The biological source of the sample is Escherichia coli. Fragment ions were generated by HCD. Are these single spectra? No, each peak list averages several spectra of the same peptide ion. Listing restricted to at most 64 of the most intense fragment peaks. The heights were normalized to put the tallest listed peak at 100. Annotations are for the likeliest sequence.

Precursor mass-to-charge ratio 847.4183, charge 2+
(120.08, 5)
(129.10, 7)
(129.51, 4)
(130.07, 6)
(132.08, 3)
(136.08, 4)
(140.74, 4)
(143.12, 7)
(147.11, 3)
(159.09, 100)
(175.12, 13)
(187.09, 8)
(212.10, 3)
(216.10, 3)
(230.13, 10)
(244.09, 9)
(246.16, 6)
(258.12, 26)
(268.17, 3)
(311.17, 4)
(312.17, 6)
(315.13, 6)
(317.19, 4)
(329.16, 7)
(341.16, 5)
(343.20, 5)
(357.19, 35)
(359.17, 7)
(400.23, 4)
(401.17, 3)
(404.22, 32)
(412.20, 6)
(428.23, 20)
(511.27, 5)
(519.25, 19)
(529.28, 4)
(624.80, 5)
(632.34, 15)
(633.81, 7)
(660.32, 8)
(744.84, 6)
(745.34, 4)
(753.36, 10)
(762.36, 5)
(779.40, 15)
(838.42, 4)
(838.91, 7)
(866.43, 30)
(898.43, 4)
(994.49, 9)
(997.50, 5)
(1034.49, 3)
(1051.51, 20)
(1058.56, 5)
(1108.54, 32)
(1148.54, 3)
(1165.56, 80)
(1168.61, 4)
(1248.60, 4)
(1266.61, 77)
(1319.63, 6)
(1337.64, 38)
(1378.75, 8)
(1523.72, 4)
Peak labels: 175.12 -> y1 | 1266.61 -> y11 | 633.81 -> y11^2 | 1337.64 -> y12 | 258.12 -> b2 | 357.19 -> b3 | 428.23 -> b4 | 898.43 -> b8 | 1248.60 -> y11-H2O | 624.80 -> y11-H2O^2 | 1319.63 -> y12-H2O | 660.32 -> y12-H2O^2 | 753.36 -> b7-NH3 | 230.13 -> a2 | 400.23 -> a4 | 838.42 -> precursor-H2O^2 | 216.10 -> int DQ-CO | 244.09 -> int DQ | 136.08 -> imm(Y) | 159.09 -> imm(W) | 838.91 -> precursor-H2O^2 M+1
Candidates: {"WAVANIDQGTDYKGR": "high, 90%"}
Molecular formula: C74H112N22O24 | Intensity explained: 48% | Bond coverage: 5 of 14 | Order taken from the database: W1-A2, N5-Q8, G9-G14